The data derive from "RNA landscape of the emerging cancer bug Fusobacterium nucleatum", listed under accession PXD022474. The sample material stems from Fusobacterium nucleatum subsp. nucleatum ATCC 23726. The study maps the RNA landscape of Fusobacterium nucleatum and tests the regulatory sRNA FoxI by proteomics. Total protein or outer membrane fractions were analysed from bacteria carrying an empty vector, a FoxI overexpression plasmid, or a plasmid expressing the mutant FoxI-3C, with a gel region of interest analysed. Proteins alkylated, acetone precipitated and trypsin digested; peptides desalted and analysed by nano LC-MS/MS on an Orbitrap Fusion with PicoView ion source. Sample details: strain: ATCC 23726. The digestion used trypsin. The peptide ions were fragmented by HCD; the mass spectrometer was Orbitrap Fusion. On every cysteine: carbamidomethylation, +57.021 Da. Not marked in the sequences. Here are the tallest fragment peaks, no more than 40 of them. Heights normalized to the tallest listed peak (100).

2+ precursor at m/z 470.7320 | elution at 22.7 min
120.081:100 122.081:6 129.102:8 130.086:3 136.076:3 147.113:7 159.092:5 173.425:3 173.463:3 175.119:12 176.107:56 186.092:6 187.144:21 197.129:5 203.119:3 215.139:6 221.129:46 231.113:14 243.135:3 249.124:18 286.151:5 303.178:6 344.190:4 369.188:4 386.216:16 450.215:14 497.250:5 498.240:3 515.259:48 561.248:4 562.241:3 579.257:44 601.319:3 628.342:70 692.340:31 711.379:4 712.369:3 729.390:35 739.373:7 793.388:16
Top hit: FTIEM[+15.9949]QR (0.99)
Modified residues: oxidation on M5
Precursor mass error: +1.1 ppm
Matched intensity: 79%
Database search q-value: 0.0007
Protein: DNA integrity scanning protein DisA (disA, Q8RGW9)
Protein positions: 343-349
Taxon: Fusobacterium nucleatum
Observed mass: 939.449 Da
Marked peaks:
y1	175.119
y2	303.178
y3	450.215
y4	579.257
y5	692.340
y6	793.388
b2	249.124
y2-NH3	286.151
y3-CH4SO	386.216
y4-CH4SO	515.259
y4-H2O	561.248
y5-CH4SO	628.342
y6-CH4SO	729.390
b2-H2O	231.113
a2	221.129
int(TI-CO)	187.144
int(TI-H2O)	197.129
int(TI)	215.139
int(IE)	243.135
imm. F	120.081